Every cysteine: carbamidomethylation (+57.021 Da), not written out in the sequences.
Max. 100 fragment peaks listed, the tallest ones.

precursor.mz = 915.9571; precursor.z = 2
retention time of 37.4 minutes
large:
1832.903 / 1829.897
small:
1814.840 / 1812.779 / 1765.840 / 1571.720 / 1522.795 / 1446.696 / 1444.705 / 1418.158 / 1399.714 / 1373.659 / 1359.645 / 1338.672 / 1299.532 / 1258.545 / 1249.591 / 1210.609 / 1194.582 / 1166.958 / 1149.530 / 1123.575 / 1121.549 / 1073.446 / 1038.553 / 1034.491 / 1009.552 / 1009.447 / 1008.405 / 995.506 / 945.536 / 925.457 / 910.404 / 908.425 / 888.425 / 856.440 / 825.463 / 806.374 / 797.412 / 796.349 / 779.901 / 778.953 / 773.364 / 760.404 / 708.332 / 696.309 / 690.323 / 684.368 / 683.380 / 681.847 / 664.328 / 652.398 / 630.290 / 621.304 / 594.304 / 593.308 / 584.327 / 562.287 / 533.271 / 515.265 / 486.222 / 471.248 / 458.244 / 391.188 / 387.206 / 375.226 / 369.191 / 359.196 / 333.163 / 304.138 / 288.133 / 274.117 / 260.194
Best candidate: WSLAYSPTQNPNPDLK (prob. 99%)
Chemical formula: C83H123N21O26
Explained intensity: 24%
Cleavages seen: 11 of 15
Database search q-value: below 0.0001
Precursor neutral mass: 1829.900 Da
Residues whose order the peaks leave open: W1-S2, P7-T8, P11-N12, L15-K16
Marked peaks: y2 at 260.194, b2 at 274.117, b3-H2O at 369.191, y3 at 375.226, b3 at 387.206, b4 at 458.244, y10 2+ at 562.287, a5 at 593.308, b5 at 621.304, y6 at 683.380, b6-H2O at 690.323, b6 at 708.332, y7 at 797.412, b8-H2O at 888.425, y8 at 925.457, b9 at 1034.491, y10 at 1123.575, y11 at 1210.609, b12 at 1359.645, y12 at 1373.659, y13 at 1444.705, b14 at 1571.720

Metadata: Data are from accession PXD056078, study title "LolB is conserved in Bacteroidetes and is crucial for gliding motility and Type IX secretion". The material is from Flavobacterium johnsoniae. Digestion of the proteins employed trypsin. For these measurements the instrument was timsTOF Pro.